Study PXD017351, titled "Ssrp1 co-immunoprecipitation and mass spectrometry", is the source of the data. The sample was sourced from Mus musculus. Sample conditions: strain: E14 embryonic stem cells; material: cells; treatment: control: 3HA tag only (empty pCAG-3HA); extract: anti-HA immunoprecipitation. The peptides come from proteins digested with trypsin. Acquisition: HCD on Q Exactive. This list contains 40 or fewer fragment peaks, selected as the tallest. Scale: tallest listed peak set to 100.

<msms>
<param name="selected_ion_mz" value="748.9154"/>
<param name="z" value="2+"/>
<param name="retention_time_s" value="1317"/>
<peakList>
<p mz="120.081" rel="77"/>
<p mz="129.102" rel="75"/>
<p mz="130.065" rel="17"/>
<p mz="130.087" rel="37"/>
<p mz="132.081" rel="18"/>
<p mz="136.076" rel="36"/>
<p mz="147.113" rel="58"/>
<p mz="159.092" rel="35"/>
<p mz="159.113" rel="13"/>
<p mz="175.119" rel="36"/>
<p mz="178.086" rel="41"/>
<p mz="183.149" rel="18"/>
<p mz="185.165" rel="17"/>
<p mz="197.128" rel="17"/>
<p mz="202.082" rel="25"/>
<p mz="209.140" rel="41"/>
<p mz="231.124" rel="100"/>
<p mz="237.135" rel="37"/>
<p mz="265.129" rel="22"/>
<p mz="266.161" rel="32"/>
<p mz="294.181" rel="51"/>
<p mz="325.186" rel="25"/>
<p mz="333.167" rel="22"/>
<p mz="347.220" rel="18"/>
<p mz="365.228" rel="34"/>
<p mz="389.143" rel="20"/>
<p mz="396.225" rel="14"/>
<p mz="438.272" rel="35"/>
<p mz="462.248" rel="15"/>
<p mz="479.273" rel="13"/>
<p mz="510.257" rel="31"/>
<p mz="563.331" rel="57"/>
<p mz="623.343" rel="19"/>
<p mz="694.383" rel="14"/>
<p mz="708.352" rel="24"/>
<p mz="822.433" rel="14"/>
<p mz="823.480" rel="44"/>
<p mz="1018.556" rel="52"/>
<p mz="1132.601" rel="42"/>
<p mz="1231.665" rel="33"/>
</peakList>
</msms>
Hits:
#1 KHVNPVQALSEFK (high, 99%)
Modifications: none | Formula: C68H109N19O19 | Mass error: +1.0 ppm | Bond coverage: 9 of 12 | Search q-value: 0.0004 | Source protein: Catenin alpha-1 (Ctnna1, P26231) | Protein positions: 889-901
Assigned peaks: imm. F = 120.081; y1-H2O = 129.102; y1 = 147.113; y9 = 1018.556; y2 = 294.181; y10 = 1132.601; HV-CO internal = 209.140; y1-NH3 = 130.087; HV internal = 237.135; b3 = 365.228; y11 = 1231.665; b2 = 266.161; y4 = 510.257; PVQ internal = 325.186; y5 = 623.343; b3-H2O = 347.220; PV internal = 197.128; b4-NH3 = 462.248; y6 = 694.383; PVQA internal = 396.225; y7 = 822.433; b4 = 479.273